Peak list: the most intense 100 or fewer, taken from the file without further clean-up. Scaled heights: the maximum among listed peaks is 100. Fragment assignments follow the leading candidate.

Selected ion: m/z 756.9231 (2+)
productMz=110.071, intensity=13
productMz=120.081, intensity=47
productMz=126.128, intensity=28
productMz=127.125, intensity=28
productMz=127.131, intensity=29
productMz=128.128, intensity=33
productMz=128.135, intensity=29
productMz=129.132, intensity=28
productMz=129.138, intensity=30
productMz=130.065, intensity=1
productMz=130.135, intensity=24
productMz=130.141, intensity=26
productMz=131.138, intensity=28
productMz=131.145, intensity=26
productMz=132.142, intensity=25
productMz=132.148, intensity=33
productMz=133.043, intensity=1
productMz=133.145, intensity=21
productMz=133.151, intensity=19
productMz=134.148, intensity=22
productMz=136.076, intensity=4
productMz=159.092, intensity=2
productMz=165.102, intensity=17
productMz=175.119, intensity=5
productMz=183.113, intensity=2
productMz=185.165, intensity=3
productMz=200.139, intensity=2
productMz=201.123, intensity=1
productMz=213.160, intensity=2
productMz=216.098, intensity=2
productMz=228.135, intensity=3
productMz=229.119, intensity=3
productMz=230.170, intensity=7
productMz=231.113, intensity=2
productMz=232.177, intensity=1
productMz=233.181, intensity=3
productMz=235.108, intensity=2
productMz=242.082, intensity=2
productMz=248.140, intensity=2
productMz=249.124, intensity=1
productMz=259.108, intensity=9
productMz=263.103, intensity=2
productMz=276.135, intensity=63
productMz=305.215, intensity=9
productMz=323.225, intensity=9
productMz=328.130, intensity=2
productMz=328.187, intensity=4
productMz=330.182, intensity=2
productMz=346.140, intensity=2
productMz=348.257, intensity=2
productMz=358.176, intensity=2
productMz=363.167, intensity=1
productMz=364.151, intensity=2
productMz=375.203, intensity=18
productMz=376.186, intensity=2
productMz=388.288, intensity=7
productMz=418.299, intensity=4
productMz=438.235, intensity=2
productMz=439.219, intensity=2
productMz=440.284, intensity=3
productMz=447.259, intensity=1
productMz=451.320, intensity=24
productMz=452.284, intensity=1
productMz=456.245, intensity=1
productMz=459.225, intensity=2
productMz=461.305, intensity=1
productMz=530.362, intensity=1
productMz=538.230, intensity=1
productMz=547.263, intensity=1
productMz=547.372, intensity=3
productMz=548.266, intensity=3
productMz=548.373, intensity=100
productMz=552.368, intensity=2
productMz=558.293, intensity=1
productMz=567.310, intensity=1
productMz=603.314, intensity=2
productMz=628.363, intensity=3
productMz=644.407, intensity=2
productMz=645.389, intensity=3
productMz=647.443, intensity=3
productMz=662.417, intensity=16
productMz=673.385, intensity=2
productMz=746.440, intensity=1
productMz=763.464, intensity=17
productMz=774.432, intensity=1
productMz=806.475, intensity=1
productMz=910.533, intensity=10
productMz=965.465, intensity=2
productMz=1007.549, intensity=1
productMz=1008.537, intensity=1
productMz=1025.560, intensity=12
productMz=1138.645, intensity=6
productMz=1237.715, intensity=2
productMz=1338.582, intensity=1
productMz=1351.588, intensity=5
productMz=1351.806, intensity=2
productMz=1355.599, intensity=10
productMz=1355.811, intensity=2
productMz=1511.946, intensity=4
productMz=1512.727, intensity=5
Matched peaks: 120.081 is immonium F; 126.128 is tag reporter; 127.125 is tag reporter; 127.131 is tag reporter; 128.128 is tag reporter; 128.135 is tag reporter; 129.132 is tag reporter; 129.138 is tag reporter; 130.135 is tag reporter; 130.141 is tag reporter; 131.138 is tag reporter; 131.145 is tag reporter; 132.142 is tag reporter; 132.148 is tag reporter; 133.145 is tag reporter; 133.151 is tag reporter; 134.148 is tag reporter; 185.165 is VL-CO internal; 200.139 is QV-CO internal; 201.123 is LD-CO internal; 213.160 is VL internal; 216.098 is TN internal; 228.135 is QV internal; 229.119 is LD internal; 231.113 is FT-H2O internal; 235.108 is DF-CO internal; 248.140 is a2; 249.124 is FT internal; 259.108 is b2-NH3; 263.103 is DF internal; 276.135 is b2; 305.215 is cleaved tag; 328.187 is VLD internal; 346.140 is DFT-H2O internal; 358.176 is b3-NH3; 363.167 is FTN internal; 364.151 is DFT internal; 375.203 is b3; 376.186 is LDF internal; 447.259 is y5-NH3(2+); 451.320 is y1; 456.245 is QVLD internal; 530.362 is y2-H2O; 548.373 is y2; 603.314 is b5; 644.407 is y3-H2O; 645.389 is y3-NH3; 662.417 is y3; 746.440 is y4-NH3; 763.464 is y4; 910.533 is y5; 965.465 is b8; 1007.549 is y6-H2O; 1008.537 is y6-NH3; 1025.560 is y6; 1138.645 is y7; 1237.715 is y8
Shortlist:
  FQVLDFTNPK[+304.2071]	0.99
Modified residues: a TMTpro tag on K10 | Calculated mass: 1511.8309 Da | Cleavages seen: 8 of 9 | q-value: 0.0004 | Precursor neutral mass: 1511.832 Da | Residues the ladder does not order: F1-Q2

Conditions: Species of origin: Rattus norvegicus. Conditions of this sample: material: hippocampus; time: young adult (8 weeks old at start); tmt mix: ethanol gavage and water gavage rats; fraction: 6. For digestion, trypsin was used. MS instrument: Q Exactive HF.